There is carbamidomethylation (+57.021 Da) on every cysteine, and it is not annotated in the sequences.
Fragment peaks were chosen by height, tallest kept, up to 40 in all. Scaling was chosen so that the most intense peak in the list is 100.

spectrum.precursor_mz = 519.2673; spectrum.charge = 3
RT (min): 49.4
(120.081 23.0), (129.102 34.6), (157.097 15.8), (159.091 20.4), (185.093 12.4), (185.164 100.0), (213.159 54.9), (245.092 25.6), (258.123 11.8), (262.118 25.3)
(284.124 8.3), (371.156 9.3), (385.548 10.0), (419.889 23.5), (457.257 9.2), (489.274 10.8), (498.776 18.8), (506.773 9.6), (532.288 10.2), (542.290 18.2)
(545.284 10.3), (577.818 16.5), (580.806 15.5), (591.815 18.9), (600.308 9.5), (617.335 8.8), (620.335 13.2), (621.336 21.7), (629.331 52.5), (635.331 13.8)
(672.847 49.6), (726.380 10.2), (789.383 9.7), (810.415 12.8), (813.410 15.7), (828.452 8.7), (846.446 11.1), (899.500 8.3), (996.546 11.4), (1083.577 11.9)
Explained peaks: 489.27: y_4, 617.34: y_5, 789.38: y_7, 620.34: b_6, 600.31: y_5-17, 120.08: Imm-F
Assignment: KSAIYGFGDQSNLR (probable)
Modifications: none
Elemental formula: C68H106N20O22
Error: +0.7 ppm
Share of listed intensity explained: 10%
Bonds covered: 4 of 13
Residues whose order the peaks leave open: K1-G6, G8-D9, S11-R14

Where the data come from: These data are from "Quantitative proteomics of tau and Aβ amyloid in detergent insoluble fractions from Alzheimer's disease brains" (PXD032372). The sample was prepared from Homo sapiens. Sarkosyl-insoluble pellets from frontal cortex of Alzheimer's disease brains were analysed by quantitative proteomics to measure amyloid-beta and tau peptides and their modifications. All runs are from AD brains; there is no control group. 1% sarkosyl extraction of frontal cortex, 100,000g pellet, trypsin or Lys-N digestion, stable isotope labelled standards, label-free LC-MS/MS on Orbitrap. Recorded for this sample: material: frontal cortex; clinical group: Alzheimer's disease. The proteins underwent Lys-N digestion. These are HCD spectra acquired on Orbitrap Eclipse.